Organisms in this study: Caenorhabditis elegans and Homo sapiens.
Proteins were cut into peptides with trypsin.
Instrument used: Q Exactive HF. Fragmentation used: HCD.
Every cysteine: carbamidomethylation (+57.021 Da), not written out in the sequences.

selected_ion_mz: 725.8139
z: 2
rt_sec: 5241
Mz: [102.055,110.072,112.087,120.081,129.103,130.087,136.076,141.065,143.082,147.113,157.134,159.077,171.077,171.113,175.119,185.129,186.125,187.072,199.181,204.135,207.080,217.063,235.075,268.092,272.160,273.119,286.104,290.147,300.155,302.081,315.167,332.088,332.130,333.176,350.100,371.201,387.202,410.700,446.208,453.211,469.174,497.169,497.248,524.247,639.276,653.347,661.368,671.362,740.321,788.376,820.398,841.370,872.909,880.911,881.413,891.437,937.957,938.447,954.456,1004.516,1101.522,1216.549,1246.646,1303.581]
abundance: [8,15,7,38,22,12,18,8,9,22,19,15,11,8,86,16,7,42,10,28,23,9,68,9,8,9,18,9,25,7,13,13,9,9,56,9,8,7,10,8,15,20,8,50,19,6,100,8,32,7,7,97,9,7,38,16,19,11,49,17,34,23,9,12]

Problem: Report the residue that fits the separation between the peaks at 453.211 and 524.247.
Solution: Observed difference: 71.036. Matching residue: alanine (A). Residue mass: 71.037.

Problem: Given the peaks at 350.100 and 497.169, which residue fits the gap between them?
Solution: Difference 147.069, in line with phenylalanine (F) (residue mass 147.068).

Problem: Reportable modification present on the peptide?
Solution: Yes, modified as follows: oxidation on M1.

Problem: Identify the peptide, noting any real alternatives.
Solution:
  M(ox)SDFLTTDAYDR - very high

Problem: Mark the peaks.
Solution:
mz,ion
175.119,y1
290.147,y2
453.211,y3
524.247,y4
639.276,y5
740.321,y6
841.370,y7
954.456,y8
1101.522,y9
1216.549,y10
1303.581,y11
235.075,b2
350.100,b3
497.169,b4
273.119,y2-NH3
171.077,b2-CH4SO
217.063,b2-H2O
286.104,b3-CH4SO
332.088,b3-H2O
207.080,a2
469.174,a4
159.077,internal-DA-CO
187.072,internal-DA
112.087,imm(R-NH3)
120.081,imm(F)
136.076,imm(Y)
Probably mixed in: RVDTYANALLEGK [z=2] - y1 147.113, y2 204.135, y3 333.176, b7 820.398, b8 891.437, b9 1004.516, b11 1246.646